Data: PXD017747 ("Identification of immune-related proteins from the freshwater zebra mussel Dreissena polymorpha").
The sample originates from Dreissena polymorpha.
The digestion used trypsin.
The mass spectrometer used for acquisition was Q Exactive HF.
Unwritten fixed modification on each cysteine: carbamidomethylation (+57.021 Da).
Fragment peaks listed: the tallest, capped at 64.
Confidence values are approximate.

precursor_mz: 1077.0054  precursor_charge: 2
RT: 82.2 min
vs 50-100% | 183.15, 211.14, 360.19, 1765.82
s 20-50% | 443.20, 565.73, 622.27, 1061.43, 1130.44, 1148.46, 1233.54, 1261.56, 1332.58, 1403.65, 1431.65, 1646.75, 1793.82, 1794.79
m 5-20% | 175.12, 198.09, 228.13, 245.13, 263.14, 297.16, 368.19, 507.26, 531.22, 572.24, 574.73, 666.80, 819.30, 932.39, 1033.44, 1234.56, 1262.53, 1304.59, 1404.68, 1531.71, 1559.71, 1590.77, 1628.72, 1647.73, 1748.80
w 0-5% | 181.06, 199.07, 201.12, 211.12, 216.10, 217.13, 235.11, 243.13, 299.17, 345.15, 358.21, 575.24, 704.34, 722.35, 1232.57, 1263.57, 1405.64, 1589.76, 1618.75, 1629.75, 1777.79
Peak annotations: y2 +IM at 263.14 | y3 +P at 360.19 | y4 +F at 507.26 | y6 +QS at 722.35 | b4 at 443.20 | b5 +E at 572.24 | b7 +CS at 819.30 | b8 +I at 932.39 | b9 +E at 1061.43 | b9++ at 531.22 | b10 +S at 1148.46 | b10++ at 574.73 | b11 +I at 1261.56 | b12 +A at 1332.58 | b12++ at 666.80 | b13 +V at 1431.65 | b14 +Q at 1559.71 | b15 +S at 1646.75 | b16 +F at 1793.82 | y6-H2O at 704.34 | b10-H2O at 1130.44 | b10-H2O++ at 565.73 | b11-H2O++ at 622.27 | b15-H2O at 1628.72 | a9 at 1033.44 | a12 at 1304.59 | a13 at 1403.65 | a14 at 1531.71 | a15 at 1618.75 | a16 at 1765.82 | internal PI-CO at 183.15 | internal QS-H2O at 198.09 | internal SI at 201.12 | internal PI at 211.14 | internal QS at 216.10 | internal FP-CO at 217.13 | internal VQ at 228.13 | internal SF at 235.11 | internal IE at 243.13 | internal FP at 245.13 | internal AVQ at 299.17 | internal FPI at 358.21
Proposed sequence: RGNDECSIESIAVQSFPIM 0.99
Modifications: only the fixed ones
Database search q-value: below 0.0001